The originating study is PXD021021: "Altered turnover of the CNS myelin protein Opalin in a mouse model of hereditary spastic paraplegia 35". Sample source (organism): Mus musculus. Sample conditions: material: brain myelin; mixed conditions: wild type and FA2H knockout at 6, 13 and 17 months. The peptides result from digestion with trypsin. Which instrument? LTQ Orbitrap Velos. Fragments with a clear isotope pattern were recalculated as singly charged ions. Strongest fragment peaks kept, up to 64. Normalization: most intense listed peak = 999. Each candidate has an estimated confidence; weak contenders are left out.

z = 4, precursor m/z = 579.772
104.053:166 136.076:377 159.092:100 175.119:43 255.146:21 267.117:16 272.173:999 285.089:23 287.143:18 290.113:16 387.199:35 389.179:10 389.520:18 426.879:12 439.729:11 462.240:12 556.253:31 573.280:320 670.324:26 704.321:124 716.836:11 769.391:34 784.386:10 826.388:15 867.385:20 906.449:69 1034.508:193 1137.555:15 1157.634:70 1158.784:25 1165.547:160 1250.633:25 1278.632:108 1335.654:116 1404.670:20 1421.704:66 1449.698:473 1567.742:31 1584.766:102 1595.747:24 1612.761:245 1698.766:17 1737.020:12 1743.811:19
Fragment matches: 104.053 is immonium M, 136.076 is immonium Y, 159.092 is immonium W, 175.119 is y1, 255.146 is y2-NH3, 272.173 is y2, 287.143 is y4^2, 387.199 is y3, 426.879 is b8^3, 556.253 is y4-NH3, 573.280 is y4, 670.324 is b3, 704.321 is y5, 716.836 is b10-NH3^2, 769.391 is b4, 867.385 is y6, 906.449 is b5, 1034.508 is b6, 1137.555 is a7, 1165.547 is b7, 1250.633 is a8, 1278.632 is b8, 1335.654 is b9, 1421.704 is a10, 1449.698 is b10, 1584.766 is a11, 1595.747 is b11-NH3, 1612.761 is b11, 1743.811 is b12
What it could be:
* [+229.1629]-HC[+71.0371]EVHQMIGNYMWDPR - secure, 99%
Mods: a TMT 6/10/11-plex tag on the N-terminus and propionamide on C2 | Theoretical neutral mass: 2315.0601 Da | Share of listed intensity explained: 93% | Protein's organism: Mus musculus | Order not shown by the fragments: H1-E3